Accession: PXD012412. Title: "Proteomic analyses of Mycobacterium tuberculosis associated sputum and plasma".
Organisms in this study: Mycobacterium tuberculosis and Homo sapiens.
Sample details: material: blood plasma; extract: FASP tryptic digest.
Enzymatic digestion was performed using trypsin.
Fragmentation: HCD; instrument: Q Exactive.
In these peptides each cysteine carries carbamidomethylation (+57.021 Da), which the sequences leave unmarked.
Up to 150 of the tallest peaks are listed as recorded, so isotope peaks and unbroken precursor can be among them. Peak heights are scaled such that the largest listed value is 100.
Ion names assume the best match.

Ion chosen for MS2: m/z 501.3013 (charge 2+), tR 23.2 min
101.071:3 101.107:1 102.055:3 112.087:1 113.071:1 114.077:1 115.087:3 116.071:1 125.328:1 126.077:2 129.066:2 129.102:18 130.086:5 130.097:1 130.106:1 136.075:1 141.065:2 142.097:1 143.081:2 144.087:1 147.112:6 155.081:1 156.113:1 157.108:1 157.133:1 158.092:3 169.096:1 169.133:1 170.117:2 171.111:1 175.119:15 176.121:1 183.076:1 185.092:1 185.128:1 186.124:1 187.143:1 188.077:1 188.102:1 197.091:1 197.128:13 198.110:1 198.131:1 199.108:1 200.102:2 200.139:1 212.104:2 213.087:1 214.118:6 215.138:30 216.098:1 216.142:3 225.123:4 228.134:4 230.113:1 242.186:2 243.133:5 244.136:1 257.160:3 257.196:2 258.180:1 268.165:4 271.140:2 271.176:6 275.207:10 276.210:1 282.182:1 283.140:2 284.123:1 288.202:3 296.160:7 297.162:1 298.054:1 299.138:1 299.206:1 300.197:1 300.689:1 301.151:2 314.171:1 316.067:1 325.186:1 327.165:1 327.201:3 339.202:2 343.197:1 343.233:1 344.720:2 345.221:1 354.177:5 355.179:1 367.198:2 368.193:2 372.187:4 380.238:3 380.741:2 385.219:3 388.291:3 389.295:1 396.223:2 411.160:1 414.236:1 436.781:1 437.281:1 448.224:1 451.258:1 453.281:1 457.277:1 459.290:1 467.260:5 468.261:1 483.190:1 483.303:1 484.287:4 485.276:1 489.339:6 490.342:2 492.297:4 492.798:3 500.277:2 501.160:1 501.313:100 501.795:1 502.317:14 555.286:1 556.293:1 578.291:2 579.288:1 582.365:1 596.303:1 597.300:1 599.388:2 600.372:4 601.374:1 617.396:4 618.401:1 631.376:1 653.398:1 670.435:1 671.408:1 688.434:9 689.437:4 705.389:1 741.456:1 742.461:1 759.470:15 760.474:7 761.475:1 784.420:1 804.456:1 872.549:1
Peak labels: immonium Q 101.071; immonium K 101.107; a1+ 102.055; internal-AA-CO 115.087; y1-H2O+ 129.102; y1-NH3+ 130.086; y1-H2O+ iso1 130.106; internal-AA 143.081; internal-AA iso1 144.087; y1+ 147.112; internal-LA-CO 157.133; internal-LA 185.128; internal-AQ 200.102; internal-QT-H2O 212.104; a2+ 215.138; a2+ iso1 216.142; b2-H2O+ 225.123; internal-QT 230.113; internal-IK 242.186; b2+ 243.133; b2+ iso1 244.136; y2-H2O+ 257.196; y2-NH3+ 258.180; internal-AAQ 271.140; y2+ 275.207; y2+ iso1 276.210; internal-AQT-H2O 283.140; b3-H2O+ 296.160; b3-H2O+ iso1 297.162; y5-H2O++ 300.197; y5-NH3++ 300.689; internal-AQT 301.151; b3+ 314.171; internal-QTI-H2O 325.186; internal-QTI 343.197; internal-TIK 343.233; y6++ 344.720; y6++ iso1 345.221; b4-H2O+ 367.198; internal-AAQT 372.187; y7++ 380.238; y7++ iso1 380.741; y3+ 388.291; y3+ iso1 389.295; internal-AQTI 414.236; y8++ 436.781; y8++ iso1 437.281; y4+ 489.339; y4+ iso1 490.342; p-H2O++ 492.297; p-H2O++ iso1 492.798; b6-H2O+ 596.303; y5-H2O+ 599.388; y5-NH3+ 600.372; y5-NH3+ iso1 601.374; y5+ 617.396; y5+ iso1 618.401; y6-NH3+ 671.408; y6+ 688.434; y6+ iso1 689.437; y7-H2O+ 741.456; y7-H2O+ iso1 742.461; y7+ 759.470; y7+ iso1 760.474; y7+ iso2 761.475; y8+ 872.549
Potential peptides:
#1 ELAAQTIKK: 99%
Modified residues: none; Molecular formula: C44H80N12O14; Monoisotopic mass: 1000.5917 Da; Mass error: -3.6 ppm; Matched intensity: 46%; Bond coverage: 8 of 8; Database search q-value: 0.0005; Protein match: Inter-alpha-trypsin inhibitor heavy chain H1 (ITIH1, P19827); Location: 215-223; Organism: Homo sapiens; Order not fixed by the main ion series: none